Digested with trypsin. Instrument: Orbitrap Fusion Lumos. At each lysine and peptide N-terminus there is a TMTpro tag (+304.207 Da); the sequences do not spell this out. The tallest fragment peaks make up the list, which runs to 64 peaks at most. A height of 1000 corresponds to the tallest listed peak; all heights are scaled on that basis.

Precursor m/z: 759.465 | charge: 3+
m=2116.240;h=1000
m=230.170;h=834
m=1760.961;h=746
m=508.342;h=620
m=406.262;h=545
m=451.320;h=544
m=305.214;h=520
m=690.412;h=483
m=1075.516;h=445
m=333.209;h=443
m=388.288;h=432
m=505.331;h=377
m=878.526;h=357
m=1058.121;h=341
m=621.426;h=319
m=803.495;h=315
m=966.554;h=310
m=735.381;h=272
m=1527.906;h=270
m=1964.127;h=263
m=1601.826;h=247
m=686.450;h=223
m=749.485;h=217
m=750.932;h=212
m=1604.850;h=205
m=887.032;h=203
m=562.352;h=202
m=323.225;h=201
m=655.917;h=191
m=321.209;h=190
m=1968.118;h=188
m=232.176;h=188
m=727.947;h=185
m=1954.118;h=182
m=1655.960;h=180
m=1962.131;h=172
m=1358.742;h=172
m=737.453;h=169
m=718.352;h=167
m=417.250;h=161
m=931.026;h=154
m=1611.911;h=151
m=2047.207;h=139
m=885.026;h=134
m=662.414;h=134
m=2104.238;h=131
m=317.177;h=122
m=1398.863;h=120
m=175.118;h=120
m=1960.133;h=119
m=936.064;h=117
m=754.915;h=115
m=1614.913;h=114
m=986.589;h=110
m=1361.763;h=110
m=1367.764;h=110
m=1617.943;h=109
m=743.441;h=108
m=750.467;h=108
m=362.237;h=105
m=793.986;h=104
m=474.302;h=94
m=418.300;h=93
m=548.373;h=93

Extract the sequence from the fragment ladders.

From precursor m/z 759.465 and charge 3+, the neutral mass comes to 2275.373 Da.

The y series goes from the C-terminus, and its starting value is water plus a proton (19.018):
y1 451.320: +432.302 = K(+304.21)
y2 508.342: +57.022 = G
y3 621.426: +113.084 = L/I
y4 749.485: +128.059 = Q
y5 878.526: +129.041 = E
Delta (MH+ - last y): 1397.85 = a gap (residues unknown)

b ions, from the N-terminus, starting at a proton (1.007):
b1 406.262: +405.255 = T with the terminal +304.21
b2 505.331: +99.069 = V
b3 562.352: +57.021 = G
b4 690.412: +128.060 = Q
b5 803.495: +113.083 = L/I
b6 966.554: +163.059 = Y
b7 1398.863: +432.309 = K(+304.21)
b8 1527.906: +129.043 = E
b9 1655.960: +128.054 = Q
MH+ minus water minus the last b ion: 602.41 = a gap (residues unknown)

The spectrum is assigned to TVGQLYKEQLGK, calculated mass 2275.372 Da. These steps cannot tell L from I.

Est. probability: 0.99
Fragment ions:
| m/z | ion |
|---|---|
| 508.342 | y2 |
| 406.262 | b1 |
| 451.320 | y1 |
| 305.214 | tag ion |
| 690.412 | b4 |
| 505.331 | b2 |
| 878.526 | y5 |
| 621.426 | y3 |
| 803.495 | b5 |
| 966.554 | b6 |
| 1527.906 | b8 |
| 749.485 | y4 |
| 562.352 | b3 |
| 655.917 | y6(2+) |
| 1655.960 | b9 |
| 737.453 | y7(2+) |
| 885.026 | b10(2+) |
| 662.414 | a4 |
| 1398.863 | b7 |
| 936.064 | y11(2+) |
| 793.986 | y8(2+) |